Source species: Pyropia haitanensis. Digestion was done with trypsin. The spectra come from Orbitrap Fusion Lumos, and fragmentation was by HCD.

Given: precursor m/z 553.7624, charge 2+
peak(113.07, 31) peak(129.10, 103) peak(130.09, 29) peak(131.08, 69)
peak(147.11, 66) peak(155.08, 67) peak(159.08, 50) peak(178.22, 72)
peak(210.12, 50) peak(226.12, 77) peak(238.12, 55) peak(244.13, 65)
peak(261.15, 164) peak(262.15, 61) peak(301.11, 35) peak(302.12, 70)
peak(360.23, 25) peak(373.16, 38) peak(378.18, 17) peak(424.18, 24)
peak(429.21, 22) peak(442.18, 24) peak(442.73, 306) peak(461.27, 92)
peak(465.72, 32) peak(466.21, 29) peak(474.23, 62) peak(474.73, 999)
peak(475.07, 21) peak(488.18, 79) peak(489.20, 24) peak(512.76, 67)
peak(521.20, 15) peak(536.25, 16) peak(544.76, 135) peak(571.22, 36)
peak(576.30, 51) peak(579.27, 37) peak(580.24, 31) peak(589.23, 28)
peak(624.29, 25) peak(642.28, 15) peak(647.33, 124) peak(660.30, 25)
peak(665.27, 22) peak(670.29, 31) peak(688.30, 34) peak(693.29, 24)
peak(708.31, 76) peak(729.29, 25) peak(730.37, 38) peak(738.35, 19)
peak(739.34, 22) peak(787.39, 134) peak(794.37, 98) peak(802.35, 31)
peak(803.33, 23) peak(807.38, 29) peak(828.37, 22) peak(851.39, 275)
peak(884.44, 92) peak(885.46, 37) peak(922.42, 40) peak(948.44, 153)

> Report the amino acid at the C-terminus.
K, lysine.

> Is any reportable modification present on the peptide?
Yes. What should be reported: oxidation on M5.

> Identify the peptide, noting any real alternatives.
GTPGM(+15.99)ADTVNK
Confidence in the match: confident

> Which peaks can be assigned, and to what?
* 147.11 = y1
* 261.15 = y2
* 360.23 = y3
* 461.27 = y4
* 576.30 = y5
* 647.33 = y6
* 794.37 = y7
* 851.39 = y8
* 948.44 = y9
* 474.73 = y9²⁺
* 159.08 = b2
* 129.10 = y1-H2O
* 130.09 = y1-NH3
* 244.13 = y2-NH3
* 730.37 = y7-CH4SO
* 787.39 = y8-CH4SO
* 884.44 = y9-CH4SO
* 442.73 = y9-CH4SO²⁺
* 465.72 = y9-H2O²⁺
* 466.21 = y9-NH3²⁺
* 238.12 = b3-H2O
* 442.18 = b5-H2O
* 729.29 = b8-H2O
* 131.08 = a2
* 544.76 = precursor-H2O²⁺
* 155.08 = int PG
* 302.12 = int PGM(+15.99)
* 373.16 = int PGM(+15.99)A
* 488.18 = int PGM(+15.99)AD
* 589.23 = int PGM(+15.99)ADT

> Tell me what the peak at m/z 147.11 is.
m/z 147.11 is labelled y1, which refers to the last residue (K), charge 1+.

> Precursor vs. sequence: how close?
Error in ppm: +2.6 (calculated m/z 553.7610).